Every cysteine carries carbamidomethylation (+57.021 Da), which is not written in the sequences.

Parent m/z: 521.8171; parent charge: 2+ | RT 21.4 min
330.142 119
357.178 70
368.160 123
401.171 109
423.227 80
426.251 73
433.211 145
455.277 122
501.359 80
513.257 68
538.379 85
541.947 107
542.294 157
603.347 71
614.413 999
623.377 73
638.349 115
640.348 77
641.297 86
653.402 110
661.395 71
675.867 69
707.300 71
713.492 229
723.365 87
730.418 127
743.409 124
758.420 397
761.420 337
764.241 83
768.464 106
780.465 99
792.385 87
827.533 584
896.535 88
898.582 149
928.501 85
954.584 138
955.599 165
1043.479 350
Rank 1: SGANVLLIQK, confident, 99%
Calculated monoisotopic mass: 1041.6182 Da | Error: +1.3 ppm | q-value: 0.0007 | Organism: Phytophthora nicotianae | Observed mass: 1041.620 Da | Order not fixed by the main ion series: none
What each peak is:
330.142 119 b4
357.178 70 ?
368.160 123 ?
401.171 109 ?
423.227 80 ?
426.251 73 ?
433.211 145 ?
455.277 122 ?
501.359 80 ?
513.257 68 ?
538.379 85 ?
541.947 107 ?
542.294 157 b6
603.347 71 ?
614.413 999 y5
623.377 73 ?
638.349 115 b7-NH3
640.348 77 ?
641.297 86 ?
653.402 110 ?
661.395 71 ?
675.867 69 ?
707.300 71 ?
713.492 229 y6
723.365 87 ?
730.418 127 ?
743.409 124 ?
758.420 397 ?
761.420 337 ?
764.241 83 ?
768.464 106 b8
780.465 99 ?
792.385 87 ?
827.533 584 y7
896.535 88 b9
898.582 149 y8
928.501 85 ?
954.584 138 ?
955.599 165 y9
1043.479 350 ?

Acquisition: The sample was obtained from Phytophthora nicotianae. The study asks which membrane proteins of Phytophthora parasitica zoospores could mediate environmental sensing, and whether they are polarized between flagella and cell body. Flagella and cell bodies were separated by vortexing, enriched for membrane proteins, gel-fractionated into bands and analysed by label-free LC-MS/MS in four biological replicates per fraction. Conditions of this sample: material: zoospore cell body membrane fraction; time: zoospore stage; medium: V8 liquid medium, then 2% water agar for 7 days, zoospores released in water; extract: membrane-enriched (Mem-PER), SDS-PAGE gel band in-gel tryptic digest. The enzyme used for digestion was trypsin. For these measurements the instrument was timsTOF Pro.